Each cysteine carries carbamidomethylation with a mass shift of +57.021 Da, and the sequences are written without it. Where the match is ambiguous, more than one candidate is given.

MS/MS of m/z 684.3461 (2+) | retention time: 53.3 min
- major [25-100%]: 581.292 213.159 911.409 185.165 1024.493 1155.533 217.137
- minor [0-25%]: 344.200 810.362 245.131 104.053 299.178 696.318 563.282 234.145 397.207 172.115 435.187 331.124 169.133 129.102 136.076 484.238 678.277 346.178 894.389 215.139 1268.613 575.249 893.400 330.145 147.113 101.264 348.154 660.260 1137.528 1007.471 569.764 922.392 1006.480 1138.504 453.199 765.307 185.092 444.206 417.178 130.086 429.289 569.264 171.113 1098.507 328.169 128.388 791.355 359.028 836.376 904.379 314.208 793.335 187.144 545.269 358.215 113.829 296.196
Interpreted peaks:
147.113 y1 +K
234.145 y2 +S
397.207 y3 +Y
484.238 y4 +S
581.292 y5 +P
696.318 y6 +D
810.362 y7 +N
911.409 y8 +T
1024.493 y9 +I
1155.533 y10 +M
1268.613 y11 +L
213.159 b2 +VL
344.200 b3 +M
129.102 y1-18
130.086 y1-17
563.282 y5-18
793.335 y7-17
893.400 y8-18
894.389 y8-17
1006.480 y9-18
1007.471 y9-17
1137.528 y10-18
1138.504 y10-17
569.264 y10-18^2+
185.165 a2
185.092 int PS
187.144 int IT-28
215.139 int IT
217.137 int LM-28
245.131 int LM
328.169 int MIT-18
330.145 int PSY-18
331.124 int TND
346.178 int MIT
348.154 int PSY
358.215 int LMI
435.187 int PSYS
444.206 int ITND
104.053 M immonium
136.076 Y immonium
569.764 y10-18^2+ iso1
Possible sequences:
1. VLMITNDPSYSK [secure]
Modifications: none
Calculated monoisotopic mass: 1366.6803 Da
Error: -1.9 ppm
Matched intensity: 90%
Protein: HYDIN/VesB/CFA65-like Ig-like domain-containing protein (PBR_1633, D8DVM6)
Protein positions: 337-348
Organism: Segatella baroniae

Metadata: The sample comes from Segatella baroniae B14. Sample conditions: strain: B14; material: cells; medium: M2-B. The protease used was trypsin. Fragmentation was carried out by HCD, with Q Exactive HF as the instrument.